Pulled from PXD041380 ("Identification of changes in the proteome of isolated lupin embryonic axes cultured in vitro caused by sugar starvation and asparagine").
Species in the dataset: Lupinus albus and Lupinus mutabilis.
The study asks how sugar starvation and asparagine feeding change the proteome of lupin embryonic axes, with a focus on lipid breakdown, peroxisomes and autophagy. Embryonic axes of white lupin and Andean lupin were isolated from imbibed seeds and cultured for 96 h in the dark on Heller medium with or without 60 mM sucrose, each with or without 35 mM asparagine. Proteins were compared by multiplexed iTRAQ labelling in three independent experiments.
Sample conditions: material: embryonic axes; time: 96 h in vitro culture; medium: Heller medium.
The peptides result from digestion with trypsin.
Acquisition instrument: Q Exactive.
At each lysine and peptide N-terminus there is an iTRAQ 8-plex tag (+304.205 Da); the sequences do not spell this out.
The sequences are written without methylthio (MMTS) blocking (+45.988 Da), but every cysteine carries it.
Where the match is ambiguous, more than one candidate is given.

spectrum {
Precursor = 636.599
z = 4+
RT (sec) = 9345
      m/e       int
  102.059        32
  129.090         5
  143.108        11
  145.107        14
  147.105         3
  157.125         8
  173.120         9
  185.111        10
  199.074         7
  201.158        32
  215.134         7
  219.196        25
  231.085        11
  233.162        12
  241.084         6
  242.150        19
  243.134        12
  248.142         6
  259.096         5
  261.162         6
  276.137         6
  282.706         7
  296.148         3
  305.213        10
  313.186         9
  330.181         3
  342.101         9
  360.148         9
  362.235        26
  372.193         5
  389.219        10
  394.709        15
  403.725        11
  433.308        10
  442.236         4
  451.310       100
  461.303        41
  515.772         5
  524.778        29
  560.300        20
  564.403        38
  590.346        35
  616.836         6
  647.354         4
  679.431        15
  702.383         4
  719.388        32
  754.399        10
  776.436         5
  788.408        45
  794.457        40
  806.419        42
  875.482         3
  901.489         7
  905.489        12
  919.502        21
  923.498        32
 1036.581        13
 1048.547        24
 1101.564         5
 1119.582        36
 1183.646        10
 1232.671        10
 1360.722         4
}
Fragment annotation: 564.403: y2 +LK; 282.706: y2^2; 679.431: y3 +D; 794.457: y4 +N(deam); 923.498: y5 +E; 1036.581: y6 +L; 1183.646: y7 +F; 362.235: b1 +G; 461.303: b2 +V; 590.346: b3 +E; 719.388: b4 +E; 806.419: b5 +S; 919.502: b6 +L; 1048.547: b7 +E; 1119.582: b8 +A; 1232.671: b9 +L; 1360.722: b10 +Q; 776.436: y4-H2O; 389.219: y4-NH3^2; 905.489: y5-H2O; 647.354: y8-H2O^2; 788.408: b5-H2O; 901.489: b6-H2O; 1101.564: b8-H2O; 433.308: a2; 242.150: internal LQ; 243.134: internal LE; 248.142: internal QF-CO; 276.137: internal QF; 313.186: internal ALQ; 305.213: cleaved tag
Candidate: GVEESLEALQFLEN(deam)DLK
Confidence: very strong
Modified residues: deamidation on N14 | Protein: glutathione transferase (Lalb_Chr03g0042741, A0A6A5PFW6) | Neutral mass: 2542.367 Da | Residues whose order the peaks leave open: L16-K17